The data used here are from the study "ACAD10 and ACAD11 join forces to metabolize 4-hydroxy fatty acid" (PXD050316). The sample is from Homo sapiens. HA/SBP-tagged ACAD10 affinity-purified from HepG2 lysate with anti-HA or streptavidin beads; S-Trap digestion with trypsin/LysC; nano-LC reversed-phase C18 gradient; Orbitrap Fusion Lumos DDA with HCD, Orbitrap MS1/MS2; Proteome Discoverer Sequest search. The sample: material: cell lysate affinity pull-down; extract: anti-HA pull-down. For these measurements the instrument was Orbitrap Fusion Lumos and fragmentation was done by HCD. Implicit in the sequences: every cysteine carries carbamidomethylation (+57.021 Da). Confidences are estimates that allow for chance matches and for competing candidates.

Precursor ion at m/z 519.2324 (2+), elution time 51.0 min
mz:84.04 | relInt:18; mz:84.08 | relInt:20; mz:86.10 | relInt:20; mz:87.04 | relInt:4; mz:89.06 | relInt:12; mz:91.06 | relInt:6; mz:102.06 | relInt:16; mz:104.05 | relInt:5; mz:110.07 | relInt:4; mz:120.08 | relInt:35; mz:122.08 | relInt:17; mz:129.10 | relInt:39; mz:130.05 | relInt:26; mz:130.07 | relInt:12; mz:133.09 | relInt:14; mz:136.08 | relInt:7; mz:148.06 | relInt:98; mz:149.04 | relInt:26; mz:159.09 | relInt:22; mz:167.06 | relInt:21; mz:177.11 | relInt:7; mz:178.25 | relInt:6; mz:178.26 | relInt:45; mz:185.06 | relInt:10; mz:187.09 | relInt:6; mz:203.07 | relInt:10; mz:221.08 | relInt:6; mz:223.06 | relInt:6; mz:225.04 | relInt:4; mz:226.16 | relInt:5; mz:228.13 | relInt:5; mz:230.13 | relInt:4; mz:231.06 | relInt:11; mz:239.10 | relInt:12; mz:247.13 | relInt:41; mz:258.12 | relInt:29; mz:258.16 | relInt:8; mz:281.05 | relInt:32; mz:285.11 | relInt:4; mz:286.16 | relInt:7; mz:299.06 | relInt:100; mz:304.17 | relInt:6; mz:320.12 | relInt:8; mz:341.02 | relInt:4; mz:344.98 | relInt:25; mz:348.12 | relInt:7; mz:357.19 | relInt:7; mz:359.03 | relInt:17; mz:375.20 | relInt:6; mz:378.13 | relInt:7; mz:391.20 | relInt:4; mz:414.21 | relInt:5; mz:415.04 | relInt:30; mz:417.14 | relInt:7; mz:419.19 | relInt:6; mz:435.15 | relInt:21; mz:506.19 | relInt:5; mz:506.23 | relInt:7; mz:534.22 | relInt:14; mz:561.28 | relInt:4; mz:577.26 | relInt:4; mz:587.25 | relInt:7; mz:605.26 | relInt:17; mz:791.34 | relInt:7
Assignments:
148.06 → y1
247.13 → y2
231.06 → b2
378.13 → b3
435.15 → b4
534.22 → b5
605.26 → b6
791.34 → b7
130.05 → y1-18
417.14 → b4-18
587.25 → b6-18
203.07 → a2
506.23 → a5
577.26 → a6
228.13 → GVA internal
304.17 → FGV internal
320.12 → DFG internal
357.19 → VAW internal
375.20 → FGVA internal
414.21 → GVAW internal
419.19 → DFGV internal
84.04 → imm(E-18)
102.06 → imm(E)
120.08 → imm(F)
159.09 → imm(W)
Top hit: DDFGVAWVE (0.99)
Elemental formula: C48H64N10O16 | Error: +0.1 ppm | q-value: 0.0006 | Protein: Something about silencing protein 10 (UTP3, Q9NQZ2) | Position in protein: 179-187 | Taxon: Homo sapiens